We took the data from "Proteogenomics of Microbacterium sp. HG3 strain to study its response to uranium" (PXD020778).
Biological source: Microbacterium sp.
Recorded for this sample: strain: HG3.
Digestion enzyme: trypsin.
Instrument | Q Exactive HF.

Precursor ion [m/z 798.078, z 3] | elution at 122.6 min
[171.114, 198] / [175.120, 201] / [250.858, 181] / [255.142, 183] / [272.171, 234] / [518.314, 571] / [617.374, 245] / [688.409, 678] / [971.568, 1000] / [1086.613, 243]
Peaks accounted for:
y9: 971.568
y6: 688.409
y4: 518.314
y5: 617.374
y10: 1086.613
y2: 272.171
y1: 175.120
AV internal: 171.114
y2-NH3: 255.142
Top hit: EGPSFGAVFTAEIDPSVAVFVPR (very likely)
PTMs: none; Bond coverage: 7 of 22; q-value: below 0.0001